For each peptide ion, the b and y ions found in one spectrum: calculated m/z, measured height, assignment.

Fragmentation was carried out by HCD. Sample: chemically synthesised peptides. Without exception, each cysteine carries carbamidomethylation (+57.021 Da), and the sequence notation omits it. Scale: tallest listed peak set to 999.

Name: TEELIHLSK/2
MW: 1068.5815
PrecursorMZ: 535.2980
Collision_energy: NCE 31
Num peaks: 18
147.113 120 y1
231.098 859 b2
234.145 230 y2
347.229 220 y3
355.732 10 y6^2
360.140 350 b3
420.253 50 y7^2
473.224 150 b4
484.288 519 y4
484.774 60 y8^2
586.308 30 b5
597.372 370 y5
710.456 450 y6
723.367 110 b6
836.451 60 b7
839.499 999 y7
923.483 40 b8
968.541 140 y8

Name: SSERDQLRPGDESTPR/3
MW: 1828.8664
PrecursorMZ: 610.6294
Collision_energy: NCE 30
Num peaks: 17
175.071 38 b2
175.119 115 y1
429.701 230 y8^2
460.251 115 y4
486.746 461 b8^2
507.752 115 y9^2
564.294 77 y10^2
575.242 346 b5
589.294 461 y5
621.297 999 b11^2
628.323 577 y11^2
685.818 500 b12^2
703.301 38 b6
729.334 115 b13^2
779.858 269 b14^2
816.385 38 b7
858.395 500 y8

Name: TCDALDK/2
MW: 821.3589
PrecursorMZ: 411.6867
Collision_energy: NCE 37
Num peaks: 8
147.113 609 y1
262.086 140 b2
262.140 999 y2
375.224 340 y3
377.113 50 b3
446.261 380 y4
561.288 400 y5
721.319 130 y6

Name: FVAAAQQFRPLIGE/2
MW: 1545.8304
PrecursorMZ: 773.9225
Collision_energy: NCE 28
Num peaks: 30
148.060 90 y1
205.082 190 y2
247.144 999 b2
318.181 919 b3
389.218 440 b4
416.240 10 y7^2
431.250 10 y4
460.255 270 b5
510.275 130 b9^2
528.303 599 y5
544.298 40 y9^2
558.801 70 b10^2
579.817 40 y10^2
588.314 130 b6
615.336 410 y11^2
650.854 120 y12^2
671.885 280 b12^2
684.404 440 y6
700.388 70 y13^2
716.373 120 b7
831.472 500 y7
863.441 80 b8
959.531 430 y8
1019.542 410 b9
1087.589 500 y9
1158.627 529 y10
1229.679 450 b11
1300.701 450 y12
1342.763 30 b12
1399.784 20 b13

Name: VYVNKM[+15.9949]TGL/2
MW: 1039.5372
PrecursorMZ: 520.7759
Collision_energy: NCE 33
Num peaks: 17
132.102 110 y1
189.123 120 y2
263.139 919 b2
290.171 40 y3
362.207 40 b3
389.710 50 y7^2
437.206 150 y4
471.242 70 y8^2
476.250 20 b4
565.301 320 y5
604.345 10 b5
679.344 729 y6
751.381 30 b6
778.413 999 y7
852.428 30 b7
909.450 40 b8
941.476 250 y8

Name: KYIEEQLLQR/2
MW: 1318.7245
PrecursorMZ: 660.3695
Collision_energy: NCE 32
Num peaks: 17
175.119 170 y1
292.166 150 b2
303.178 90 y2
405.250 120 b3
416.262 120 y3
529.346 110 y4
534.292 30 b4
657.404 260 y5
663.335 30 b5
786.447 410 y6
791.393 30 b6
904.477 30 b7
915.489 759 y7
1017.562 30 b8
1028.573 999 y8
1145.620 10 b9
1191.637 649 y9